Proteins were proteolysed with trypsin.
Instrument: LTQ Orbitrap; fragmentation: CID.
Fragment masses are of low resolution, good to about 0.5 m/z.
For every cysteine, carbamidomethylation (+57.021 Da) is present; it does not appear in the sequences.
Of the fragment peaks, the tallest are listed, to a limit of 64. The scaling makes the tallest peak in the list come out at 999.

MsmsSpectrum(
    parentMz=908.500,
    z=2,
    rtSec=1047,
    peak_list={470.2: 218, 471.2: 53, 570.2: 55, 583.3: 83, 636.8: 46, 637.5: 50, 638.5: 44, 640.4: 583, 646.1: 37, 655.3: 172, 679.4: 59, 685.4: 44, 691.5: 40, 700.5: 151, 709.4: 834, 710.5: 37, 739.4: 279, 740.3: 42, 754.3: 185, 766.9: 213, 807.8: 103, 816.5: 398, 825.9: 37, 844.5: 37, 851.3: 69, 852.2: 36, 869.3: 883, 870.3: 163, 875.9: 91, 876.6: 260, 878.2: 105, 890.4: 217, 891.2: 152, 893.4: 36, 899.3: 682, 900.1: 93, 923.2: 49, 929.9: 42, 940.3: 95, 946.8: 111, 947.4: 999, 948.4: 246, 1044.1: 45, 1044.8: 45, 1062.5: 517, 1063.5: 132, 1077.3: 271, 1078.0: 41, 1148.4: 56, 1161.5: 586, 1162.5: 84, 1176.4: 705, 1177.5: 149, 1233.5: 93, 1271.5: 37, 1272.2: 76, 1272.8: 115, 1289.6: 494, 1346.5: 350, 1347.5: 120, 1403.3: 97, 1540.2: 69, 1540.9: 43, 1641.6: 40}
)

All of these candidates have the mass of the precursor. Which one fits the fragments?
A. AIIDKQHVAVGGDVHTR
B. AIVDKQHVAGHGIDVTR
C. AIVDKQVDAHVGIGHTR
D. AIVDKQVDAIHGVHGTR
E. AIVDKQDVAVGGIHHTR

The peptide is AIVDKQVDAHVGIGHTR (C).

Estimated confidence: very strong, 99%
Assigned peaks: {"y4": 470.2, "y4 isotope": 471.2, "y5": 583.3, "y6": 640.4, "b6": 655.3, "y13-H2O 2+": 700.5, "y13 2+": 709.4, "y7": 739.4, "y7 isotope": 740.3, "b7": 754.3, "y14 2+": 766.9, "y15 2+": 816.5, "b8-H2O": 851.3, "b8-H2O isotope": 852.2, "b8": 869.3, "b8 isotope": 870.3, "y8": 876.6, "prec-H2O 2+": 899.3, "b9": 940.3, "y9": 947.4, "y9 isotope": 948.4, "y10": 1062.5, "y10 isotope": 1063.5, "b10": 1077.3, "y11": 1161.5, "y11 isotope": 1162.5, "b11": 1176.4, "b11 isotope": 1177.5, "b12": 1233.5, "y12-H2O": 1271.5, "y12": 1289.6, "b13": 1346.5, "b13 isotope": 1347.5, "b16": 1641.6}